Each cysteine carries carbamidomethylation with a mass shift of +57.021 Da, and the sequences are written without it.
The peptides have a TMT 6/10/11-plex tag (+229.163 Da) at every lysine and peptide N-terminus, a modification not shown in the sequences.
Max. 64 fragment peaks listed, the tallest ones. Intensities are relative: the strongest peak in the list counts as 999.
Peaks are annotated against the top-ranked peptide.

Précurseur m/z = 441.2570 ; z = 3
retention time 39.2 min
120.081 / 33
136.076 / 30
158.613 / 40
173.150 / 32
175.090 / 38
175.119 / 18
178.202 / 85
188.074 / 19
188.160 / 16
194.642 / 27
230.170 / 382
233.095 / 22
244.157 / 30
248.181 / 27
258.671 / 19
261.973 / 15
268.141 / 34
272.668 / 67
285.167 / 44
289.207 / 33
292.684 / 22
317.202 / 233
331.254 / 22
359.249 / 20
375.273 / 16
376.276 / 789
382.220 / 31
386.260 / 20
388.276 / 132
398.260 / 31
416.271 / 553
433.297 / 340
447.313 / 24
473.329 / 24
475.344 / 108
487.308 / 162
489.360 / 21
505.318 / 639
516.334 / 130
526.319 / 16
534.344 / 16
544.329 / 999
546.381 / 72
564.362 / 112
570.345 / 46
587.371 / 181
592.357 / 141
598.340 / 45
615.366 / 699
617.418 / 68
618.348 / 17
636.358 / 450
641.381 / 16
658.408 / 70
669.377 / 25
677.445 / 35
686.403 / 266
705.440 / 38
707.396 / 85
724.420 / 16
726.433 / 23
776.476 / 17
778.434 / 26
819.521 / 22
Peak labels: y1 +K (376.28); y2 +E (505.32); y3 +M (636.36); y4 +A (707.40); y5 +A (778.43); b1 +S (317.20); b2 +V (416.27); b3 +Q (544.33); b4 +A (615.37); b5 +A (686.40); y1-NH3 (359.25); y2-H2O (487.31); y2-H2O++ (244.16); y3-H2O (618.35); b2-H2O (398.26); b3-H2O (526.32); b4-NH3 (598.34); b5-NH3 (669.38); a1 (289.21); a2 (388.28); a3 (516.33); a4 (587.37); a5 (658.41); tag ion (230.17)
Rank 1: SVQAAMEK - confident, 99%
PTMs: only the fixed ones | Bonds covered: 7 of 7 | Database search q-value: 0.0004 | Organism: Mus musculus

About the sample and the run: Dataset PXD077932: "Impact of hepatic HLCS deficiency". Taxon: Mus musculus. Sample details: run type: fraction series; material: liver; genotype: Hlcs floxed; time: 24 h fasted; tmt mix: eGFP-injected control and iCre-injected Hlcs liver knockout; fraction: 3. The peptides come from proteins digested with trypsin. For these measurements the instrument was Orbitrap Fusion Lumos and fragmentation was done by HCD.